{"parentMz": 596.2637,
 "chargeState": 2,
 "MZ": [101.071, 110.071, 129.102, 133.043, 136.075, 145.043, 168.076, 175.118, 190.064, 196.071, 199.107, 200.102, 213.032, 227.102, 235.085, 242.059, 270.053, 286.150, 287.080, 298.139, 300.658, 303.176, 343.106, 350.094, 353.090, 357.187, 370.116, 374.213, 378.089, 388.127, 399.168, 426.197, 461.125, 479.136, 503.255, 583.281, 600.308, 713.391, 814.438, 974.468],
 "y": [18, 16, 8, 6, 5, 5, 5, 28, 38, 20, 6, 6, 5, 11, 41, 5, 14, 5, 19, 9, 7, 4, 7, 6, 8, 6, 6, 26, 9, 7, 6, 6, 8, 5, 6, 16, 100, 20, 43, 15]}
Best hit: (cam)-C(cam)C(cam)TLPEAQR (good, 90%)
Modifications: carbamidomethylation on the N-terminus, carbamidomethylation on C1 and carbamidomethylation on C2 | Chemical formula: C46H78N16O17S2 | Calculated mass: 1190.5172 Da | Bonds covered: 8 of 8 | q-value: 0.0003 | Observed mass: 1190.513 Da
Fragment ions: y5 600.308; y7 814.438; a1 190.064; y1 175.118; y3 374.213; y6 713.391; immonium Q 101.071; y5-NH3 583.281; y8 974.468; internal PE 227.102; b2 378.089; internal PEA 298.139; b3-H2O 461.125; y5++ 300.658; immonium C(cam) 133.043; internal PEAQ 426.197; a2 350.094; y4 503.255; internal PE-CO 199.107; internal AQ 200.102; y3-NH3 357.187; y2-NH3 286.150; b3 479.136; y2 303.176

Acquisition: Biological source: Rattus norvegicus. Experimental condition: method: nanoLC-MS/MS, data-dependent acquisition, label-free. The sample was digested using trypsin.